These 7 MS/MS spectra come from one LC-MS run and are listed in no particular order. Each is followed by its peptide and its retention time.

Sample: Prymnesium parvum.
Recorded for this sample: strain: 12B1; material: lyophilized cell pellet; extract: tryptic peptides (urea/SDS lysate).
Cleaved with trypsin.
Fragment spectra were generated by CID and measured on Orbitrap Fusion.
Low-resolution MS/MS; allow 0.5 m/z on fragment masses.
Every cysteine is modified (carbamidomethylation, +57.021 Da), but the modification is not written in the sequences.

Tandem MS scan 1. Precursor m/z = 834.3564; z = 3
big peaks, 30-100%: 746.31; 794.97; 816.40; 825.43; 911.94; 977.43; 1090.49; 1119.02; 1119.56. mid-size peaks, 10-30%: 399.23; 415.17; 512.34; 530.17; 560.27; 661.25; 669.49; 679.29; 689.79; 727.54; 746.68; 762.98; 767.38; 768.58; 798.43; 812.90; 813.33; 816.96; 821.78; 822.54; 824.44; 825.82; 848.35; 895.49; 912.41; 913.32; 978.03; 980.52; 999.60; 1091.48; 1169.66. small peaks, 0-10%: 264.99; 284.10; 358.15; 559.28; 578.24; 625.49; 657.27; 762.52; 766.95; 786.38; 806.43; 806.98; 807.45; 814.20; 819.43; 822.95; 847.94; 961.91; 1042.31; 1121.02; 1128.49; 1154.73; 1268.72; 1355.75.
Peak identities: y19++ 1119.02, y15++ 911.94, y13++ 794.97, y18++ 1090.49, y12++ 746.31, y16++ 977.43, b6-H2O 661.25, y18+++ 727.54, b6 679.29, y8 999.60, y3 399.23, y4 512.34, y5 625.49, b2 264.99, y17++ 1042.31, y9 1128.49
Suggested sequence: YTGPEMYAPSM[Oxidation]EEMNELIHDK
Conf.: strong, 95%
RT (min): 95.0

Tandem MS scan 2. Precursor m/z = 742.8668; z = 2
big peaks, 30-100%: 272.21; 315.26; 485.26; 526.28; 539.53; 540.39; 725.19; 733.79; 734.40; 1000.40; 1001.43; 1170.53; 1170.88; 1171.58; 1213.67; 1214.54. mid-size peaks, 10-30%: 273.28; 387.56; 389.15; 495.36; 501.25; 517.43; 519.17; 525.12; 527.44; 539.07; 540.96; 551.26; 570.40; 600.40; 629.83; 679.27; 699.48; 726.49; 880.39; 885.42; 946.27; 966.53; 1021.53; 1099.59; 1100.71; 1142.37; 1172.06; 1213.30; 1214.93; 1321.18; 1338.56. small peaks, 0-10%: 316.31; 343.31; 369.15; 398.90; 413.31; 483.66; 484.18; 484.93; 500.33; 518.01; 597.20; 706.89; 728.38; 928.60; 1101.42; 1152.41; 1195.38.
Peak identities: b12 1170.53, b10 1000.40, y3 315.26, y13 1213.67, b2 272.21, y5 485.26, precursor-H2O++ 733.79, y13 M+1 1214.54, b10 M+1 1001.43, b11 1099.59, a6 570.40, b9 885.42, b14 1338.56, b11 M+1 1100.71, y6 600.40, b7++ 343.31, b3 369.15, a8 728.38, b12-H2O 1152.41
Suggested sequence: RDPASASAEDVAPAK
Conf.: very strong, 99%
RT (min): 26.6

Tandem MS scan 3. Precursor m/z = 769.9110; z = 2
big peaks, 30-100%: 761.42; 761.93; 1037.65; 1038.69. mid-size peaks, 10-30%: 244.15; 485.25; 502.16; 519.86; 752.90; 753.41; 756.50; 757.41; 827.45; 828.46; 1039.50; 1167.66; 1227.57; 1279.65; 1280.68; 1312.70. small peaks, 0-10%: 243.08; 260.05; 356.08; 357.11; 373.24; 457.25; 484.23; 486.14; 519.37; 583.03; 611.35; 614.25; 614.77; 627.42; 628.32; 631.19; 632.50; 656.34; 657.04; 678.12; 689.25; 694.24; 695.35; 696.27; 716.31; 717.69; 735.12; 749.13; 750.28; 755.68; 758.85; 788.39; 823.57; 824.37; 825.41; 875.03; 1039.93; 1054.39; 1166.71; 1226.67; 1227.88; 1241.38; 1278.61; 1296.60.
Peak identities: y10 1037.65, y7 756.50, b4-NH3 485.25, y12 1279.65, y8 827.45, y2 244.15, b4 502.16, y7 M+1 757.41, y6 627.42, b4-H2O 484.23, y4 457.25, b12-NH3 1278.61, b3-NH3 356.08, b6-NH3 695.35, y10++ 519.37, b2 260.05, b3 373.24, y11 1166.71, b2-NH3 243.08, b6-H2O 694.24, y6 M+1 628.32
Suggested sequence: QMIEPIAEAVNVPK
Conf.: very strong, 99%
RT (min): 85.2

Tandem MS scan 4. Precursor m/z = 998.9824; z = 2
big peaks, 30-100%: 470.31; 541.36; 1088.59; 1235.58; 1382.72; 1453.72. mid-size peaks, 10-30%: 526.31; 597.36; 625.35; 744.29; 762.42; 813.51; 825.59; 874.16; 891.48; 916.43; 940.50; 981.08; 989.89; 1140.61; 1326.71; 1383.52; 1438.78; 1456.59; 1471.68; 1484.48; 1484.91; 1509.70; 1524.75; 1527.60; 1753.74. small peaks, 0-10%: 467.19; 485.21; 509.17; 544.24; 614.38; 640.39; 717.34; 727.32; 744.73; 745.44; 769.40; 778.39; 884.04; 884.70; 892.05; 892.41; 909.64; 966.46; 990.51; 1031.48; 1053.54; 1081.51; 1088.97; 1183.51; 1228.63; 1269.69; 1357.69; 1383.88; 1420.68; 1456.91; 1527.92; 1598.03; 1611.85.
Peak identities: y11 1235.58, y12 1382.72, y13 1453.72, y10 1088.59, y4 470.31, y5 541.36, y14 1524.75, b6-H2O 526.31, y12 M+1 1383.52, precursor-H2O++ 989.89, b8-H2O 744.29, y8 916.43, b17 1753.74, b15 1527.60, b9-H2O 891.48, b8 762.42, b7-H2O 597.36, b15-H2O 1509.70, b14 1456.59, b14-H2O 1438.78, y15 1611.85, y6 640.39, a11 1053.54, b13 1357.69, y13++ 727.32, y9 1031.48, b10 966.46, y7 769.40, b6 544.24, b11 1081.51, b12 1228.63
Suggested sequence: IGTNSAAFFGDFEVAPEPK
Conf.: very strong, 99%
RT (min): 104.4

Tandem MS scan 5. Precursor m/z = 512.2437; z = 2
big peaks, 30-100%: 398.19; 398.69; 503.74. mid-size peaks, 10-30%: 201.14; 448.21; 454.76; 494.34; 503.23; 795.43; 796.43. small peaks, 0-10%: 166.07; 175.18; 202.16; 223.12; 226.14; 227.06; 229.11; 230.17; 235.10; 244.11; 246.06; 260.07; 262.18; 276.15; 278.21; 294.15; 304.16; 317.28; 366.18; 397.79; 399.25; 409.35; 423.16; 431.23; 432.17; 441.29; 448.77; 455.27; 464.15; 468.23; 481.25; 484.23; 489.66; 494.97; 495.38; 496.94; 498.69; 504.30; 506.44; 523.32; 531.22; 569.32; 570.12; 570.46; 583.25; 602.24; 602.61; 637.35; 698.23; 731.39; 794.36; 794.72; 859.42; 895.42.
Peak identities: y7++ 398.19, precursor-H2O++ 503.74, y7 795.43, a2 201.14, y4-H2O or b5-H2O 494.34, y7 M+1 796.43, y8++ 454.76, y5 569.32, b4 455.27, y1 175.18, b2 229.11, y3 441.29, y2 304.16, b6 583.25
Suggested sequence: DLPEGAHER
Conf.: very strong, 99%
RT (min): 16.9

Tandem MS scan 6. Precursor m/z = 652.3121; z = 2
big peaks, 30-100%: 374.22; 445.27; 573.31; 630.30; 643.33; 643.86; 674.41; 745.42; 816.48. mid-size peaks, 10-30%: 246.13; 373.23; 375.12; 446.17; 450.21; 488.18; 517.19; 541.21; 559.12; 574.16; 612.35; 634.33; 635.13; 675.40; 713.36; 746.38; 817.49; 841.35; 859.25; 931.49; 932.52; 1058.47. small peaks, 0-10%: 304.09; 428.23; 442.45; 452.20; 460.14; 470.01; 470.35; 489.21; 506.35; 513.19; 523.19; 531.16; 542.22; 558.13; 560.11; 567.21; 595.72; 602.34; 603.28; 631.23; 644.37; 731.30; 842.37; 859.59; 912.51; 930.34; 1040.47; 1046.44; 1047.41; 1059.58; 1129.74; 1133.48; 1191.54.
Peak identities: y6 674.41, y7 745.42, precursor-H2O++ 643.33, y4 445.27, y5 573.31, y8 816.48, y3 374.22, b7 630.30, y9 931.49, b5 488.18, y6 M+1 675.40, b6 559.12, y7 M+1 746.38, b6-H2O 541.21, b7-H2O 612.35, y4 M+1 446.17, y2 246.13, y8 M+1 817.49, b4 373.23, b8-H2O 713.36, b11 1058.47, y5 M+1 574.16, b9-H2O 841.35, b9 859.25, y9 M+1 932.52, b5-H2O 470.35, b10 930.34, y12++ 595.72, y10 1046.44, b7 M+1 631.23, y11++ 567.21, b5 M+1 489.21, y11 1133.48, b6-H2O M+1 542.22, a7 602.34, y4-NH3 428.23, a5 460.14, b8 731.30, a6 531.16, y10 M+1 1047.41, b11 M+1 1059.58, b6 M+1 560.11, b11-H2O 1040.47, b10-H2O 912.51
Suggested sequence: IGSDDAATQAQAR
Conf.: very strong, 99%
RT (min): 24.1

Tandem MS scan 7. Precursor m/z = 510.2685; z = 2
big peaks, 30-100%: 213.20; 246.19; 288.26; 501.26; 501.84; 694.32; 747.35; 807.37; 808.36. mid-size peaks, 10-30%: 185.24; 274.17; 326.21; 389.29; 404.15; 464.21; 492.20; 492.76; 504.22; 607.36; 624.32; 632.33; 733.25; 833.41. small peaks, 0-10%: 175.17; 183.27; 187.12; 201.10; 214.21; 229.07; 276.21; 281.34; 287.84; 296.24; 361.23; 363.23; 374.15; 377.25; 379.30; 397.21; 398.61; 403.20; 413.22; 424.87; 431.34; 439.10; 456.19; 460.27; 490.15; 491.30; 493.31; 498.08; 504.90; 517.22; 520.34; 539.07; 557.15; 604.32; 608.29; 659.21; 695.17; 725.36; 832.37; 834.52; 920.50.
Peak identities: y7 807.37, b2 213.20, y7 M+1 808.36, y6 694.32, precursor-H2O++ 501.26, a2 185.24, y5 607.36, b3 326.21, y7++ 404.15, y6 M+1 695.17, b4 413.22, y1 175.17, y4 520.34, y2 276.21, y5 M+1 608.29, y8 920.50
Suggested sequence: VLLSSDETR
Conf.: very strong, 99%
RT (min): 36.0